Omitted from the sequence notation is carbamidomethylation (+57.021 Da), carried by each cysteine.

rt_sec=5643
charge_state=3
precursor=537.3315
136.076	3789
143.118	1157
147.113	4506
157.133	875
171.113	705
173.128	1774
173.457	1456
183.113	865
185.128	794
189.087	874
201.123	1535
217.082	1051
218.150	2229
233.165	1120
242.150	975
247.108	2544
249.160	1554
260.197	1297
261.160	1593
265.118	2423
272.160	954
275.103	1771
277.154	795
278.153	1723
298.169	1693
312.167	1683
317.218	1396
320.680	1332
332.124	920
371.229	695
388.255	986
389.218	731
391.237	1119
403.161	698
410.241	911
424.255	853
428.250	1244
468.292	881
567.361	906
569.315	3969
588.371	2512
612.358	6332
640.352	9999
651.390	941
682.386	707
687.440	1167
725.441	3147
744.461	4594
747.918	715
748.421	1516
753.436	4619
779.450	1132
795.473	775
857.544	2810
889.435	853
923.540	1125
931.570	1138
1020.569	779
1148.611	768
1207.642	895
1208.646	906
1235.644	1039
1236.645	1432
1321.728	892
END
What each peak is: {"147.113": "y1", "218.150": "y2", "317.218": "y3", "388.255": "y4", "588.371": "y6", "687.440": "y7", "744.461": "y8", "857.544": "y9", "569.315": "b6", "640.352": "b7", "320.680": "b7 2+", "753.436": "b8", "923.540": "b10", "201.123": "y2-NH3", "371.229": "y4-NH3", "312.167": "b7-NH3 2+", "612.358": "a7", "725.441": "a8", "143.118": "internal LG-CO", "157.133": "internal AI-CO", "171.113": "internal LG", "185.128": "internal AI", "242.150": "internal LGA", "272.160": "internal SLA"}
Plausible peptides:
- GRLGANAILGVSLAVAK: almost certain, 99%
Modified residues: none | Backbone bonds with an ion: 10 of 16 | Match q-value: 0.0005 | Protein: Enolase (eno, Q8RI55) | Measured neutral mass: 1608.973 Da | Order taken from the database: G1-N6, S12-L13

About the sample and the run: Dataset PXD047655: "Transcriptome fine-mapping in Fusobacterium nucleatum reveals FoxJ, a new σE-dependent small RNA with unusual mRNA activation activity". Origin (species): Fusobacterium nucleatum subsp. nucleatum ATCC 23726. Experimental condition: strain: ATCC 23726; material: cells; genome: NZ_CP028109.1. The peptides result from digestion with trypsin. The spectra come from Orbitrap Fusion, and fragmentation was by HCD.